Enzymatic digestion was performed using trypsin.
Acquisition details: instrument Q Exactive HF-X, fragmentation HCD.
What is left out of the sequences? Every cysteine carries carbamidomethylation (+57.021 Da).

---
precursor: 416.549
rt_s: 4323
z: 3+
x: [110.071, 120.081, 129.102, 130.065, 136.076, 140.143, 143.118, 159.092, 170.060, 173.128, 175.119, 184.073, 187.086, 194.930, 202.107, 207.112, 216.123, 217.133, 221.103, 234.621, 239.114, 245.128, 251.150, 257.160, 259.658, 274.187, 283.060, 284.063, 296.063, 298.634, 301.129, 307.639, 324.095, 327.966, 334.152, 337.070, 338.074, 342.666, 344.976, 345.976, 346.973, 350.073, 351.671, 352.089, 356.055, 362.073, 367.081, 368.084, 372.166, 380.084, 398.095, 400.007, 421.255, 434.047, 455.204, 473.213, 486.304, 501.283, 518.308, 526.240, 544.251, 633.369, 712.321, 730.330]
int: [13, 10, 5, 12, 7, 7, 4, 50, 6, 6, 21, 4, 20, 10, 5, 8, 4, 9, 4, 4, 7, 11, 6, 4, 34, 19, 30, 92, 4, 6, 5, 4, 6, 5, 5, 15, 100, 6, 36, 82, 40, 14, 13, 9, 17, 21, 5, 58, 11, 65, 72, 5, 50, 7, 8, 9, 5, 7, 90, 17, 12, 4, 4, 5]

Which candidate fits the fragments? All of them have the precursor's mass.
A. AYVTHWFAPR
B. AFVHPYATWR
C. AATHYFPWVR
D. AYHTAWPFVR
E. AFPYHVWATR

D
b and y ions that find a matching peak: 1 for A, 1 for B, 3 for C, 9 for D and 1 for E.

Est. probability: 0.99
Annotated peaks: y1 (175.119); y2 (274.187); y3 (421.255); y4 (518.308); y4++ (259.658); b3 (372.166); b4 (473.213); b5 (544.251); b6 (730.330); y2-NH3 (257.160); y4-NH3 (501.283); b4-H2O (455.204); b5-H2O (526.240); b6-H2O (712.321); a2 (207.112); imm(H) (110.071); imm(F) (120.081); imm(Y) (136.076); imm(W) (159.092)